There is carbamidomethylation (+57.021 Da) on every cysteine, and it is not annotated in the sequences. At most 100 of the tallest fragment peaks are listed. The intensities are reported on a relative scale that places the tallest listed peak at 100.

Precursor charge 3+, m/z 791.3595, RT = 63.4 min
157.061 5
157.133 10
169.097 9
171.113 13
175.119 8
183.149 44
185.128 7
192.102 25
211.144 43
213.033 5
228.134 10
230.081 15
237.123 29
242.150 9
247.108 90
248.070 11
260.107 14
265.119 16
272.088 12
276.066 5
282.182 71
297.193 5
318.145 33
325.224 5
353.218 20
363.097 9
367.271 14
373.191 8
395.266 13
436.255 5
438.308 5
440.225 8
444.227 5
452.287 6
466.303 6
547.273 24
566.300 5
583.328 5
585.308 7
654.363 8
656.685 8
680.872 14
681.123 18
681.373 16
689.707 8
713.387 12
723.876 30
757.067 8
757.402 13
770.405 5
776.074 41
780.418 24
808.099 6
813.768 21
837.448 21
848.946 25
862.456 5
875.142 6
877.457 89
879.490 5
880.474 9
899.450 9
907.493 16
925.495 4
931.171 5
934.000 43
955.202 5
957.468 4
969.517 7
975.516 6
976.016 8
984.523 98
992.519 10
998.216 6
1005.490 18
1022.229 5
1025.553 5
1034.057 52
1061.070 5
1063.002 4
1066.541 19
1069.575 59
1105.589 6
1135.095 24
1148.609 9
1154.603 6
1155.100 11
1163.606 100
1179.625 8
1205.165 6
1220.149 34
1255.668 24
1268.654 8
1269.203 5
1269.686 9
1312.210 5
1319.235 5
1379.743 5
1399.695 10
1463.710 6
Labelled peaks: y5 547.273; y18++ 1005.490; b2 248.070; y12 1399.695; b3 363.097; y16++ 899.450; y11 1268.654; y10 1105.589; y19++ 1063.002
What it could be:
1) SCDPDGPLMMYISKMVPTSDK, probability 90%
Explained intensity: 6%
Backbone bonds with an ion: 7 of 20
Protein match: Eukaryotic translation elongation factor 2 (eEF2, P13060)
Taxon: Drosophila melanogaster
Precursor neutral mass: 2371.057 Da

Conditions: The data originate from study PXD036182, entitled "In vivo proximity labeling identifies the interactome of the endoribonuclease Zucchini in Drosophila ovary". Sample source (organism): Drosophila melanogaster. Sample details: material: ovary; genotype: transgenic Zucchini-TurboID; treatment: bait: Zucchini-TurboID; extract: streptavidin-enriched biotinylated peptides. Digestion protease: trypsin. MS2 spectra: HCD, acquired on Orbitrap Eclipse.